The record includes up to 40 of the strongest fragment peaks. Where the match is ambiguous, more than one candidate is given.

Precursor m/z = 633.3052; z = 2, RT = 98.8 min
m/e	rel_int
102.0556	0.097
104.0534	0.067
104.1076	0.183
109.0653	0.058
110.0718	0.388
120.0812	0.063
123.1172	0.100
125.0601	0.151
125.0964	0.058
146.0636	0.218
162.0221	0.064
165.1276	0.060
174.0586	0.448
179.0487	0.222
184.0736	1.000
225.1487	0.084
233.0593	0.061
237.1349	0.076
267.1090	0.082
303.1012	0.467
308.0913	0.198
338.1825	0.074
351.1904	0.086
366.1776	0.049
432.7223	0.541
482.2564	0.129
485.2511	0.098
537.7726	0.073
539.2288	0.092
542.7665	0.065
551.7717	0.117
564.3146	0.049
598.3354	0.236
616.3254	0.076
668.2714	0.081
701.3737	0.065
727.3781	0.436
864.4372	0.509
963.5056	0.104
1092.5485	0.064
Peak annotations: y2 +RY (338.18); y3 +F (485.25); y4 +L (598.34); y5 +E (727.38); y6 +H (864.44); y6++ (432.72); y7 +V (963.51); y7++ (482.26); y8 +E (1092.55); b1 +(ac)-M (174.06); b2 +E (303.10); b4 +VH (539.23); b5 +E (668.27); b8++ +LFR (542.77); y8-H2O++ (537.77); a1 (146.06); internal VH (237.13); internal HE (267.11); internal EVH (366.18); imm E (102.06); imm M (104.05); imm H (110.07); imm F (120.08)
Candidates:
1. (ac)-MEVHELFRY - very strong
Modified residues: acetylation on the N-terminus; Calculated monoisotopic mass: 1264.5910 Da; Intensity explained: 63%; Bonds covered: 8 of 8; Source protein: Long-chain-fatty-acid--CoA ligase 1 (Acsl1, P41216); Protein positions: 1-9; Species: Mus musculus; Observed mass: 1264.596 Da; Order not fixed by the main ion series: none

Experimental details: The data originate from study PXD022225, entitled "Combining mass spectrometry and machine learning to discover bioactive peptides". The origin of the sample is Mus musculus. Heat-stabilized tissue extracted with 0.5% acetic acid or 6 M urea, 10 kDa MWCO filtration, C8 StageTips, no reduction/alkylation; nano-LC C18 160 min gradient on Q Exactive/QE HF, top6 HCD DDA. Experimental condition: material: liver; strain: C57BL/KS; genotype: Lepr db/+; health: lean control; time: age 15 weeks. The analysis was done without digesting the sample with a protease. Which fragmentation method? HCD.